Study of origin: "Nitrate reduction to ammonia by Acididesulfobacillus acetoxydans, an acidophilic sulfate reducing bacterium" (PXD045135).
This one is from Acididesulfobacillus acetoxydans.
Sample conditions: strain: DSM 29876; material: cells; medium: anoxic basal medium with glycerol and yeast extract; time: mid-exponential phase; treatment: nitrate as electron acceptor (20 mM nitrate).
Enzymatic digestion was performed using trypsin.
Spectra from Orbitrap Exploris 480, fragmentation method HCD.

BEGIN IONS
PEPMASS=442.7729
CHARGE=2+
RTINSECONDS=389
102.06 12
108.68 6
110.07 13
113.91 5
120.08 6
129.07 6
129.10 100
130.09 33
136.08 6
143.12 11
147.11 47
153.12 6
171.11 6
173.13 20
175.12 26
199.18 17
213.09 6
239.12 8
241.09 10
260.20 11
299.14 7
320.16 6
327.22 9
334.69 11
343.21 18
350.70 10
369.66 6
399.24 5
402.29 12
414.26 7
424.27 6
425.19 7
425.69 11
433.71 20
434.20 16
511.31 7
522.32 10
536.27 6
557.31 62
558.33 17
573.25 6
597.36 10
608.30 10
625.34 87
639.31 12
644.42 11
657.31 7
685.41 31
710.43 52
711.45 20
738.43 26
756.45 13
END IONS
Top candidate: GLRPSNLK - 98%
PTMs: none
Molecular formula: C38H69N13O11
Backbone bonds with an ion: 7 of 7
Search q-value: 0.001
Source protein: Natural resistance-associated macrophage protein (DEACI_1006, A0A8S0VW48)
Protein's organism: Acididesulfobacillus acetoxydans
Precursor neutral mass: 883.531 Da
Matched peaks:
mz,ion
129.10,y1-H2O
130.09,y1-NH3
143.12,a2
147.11,y1
171.11,b2
260.20,y2
299.14,internal PSN
327.22,b3
414.26,y7++
424.27,b4
511.31,b5
558.33,y5
608.30,b6-NH3
625.34,b6
710.43,a7
738.43,b7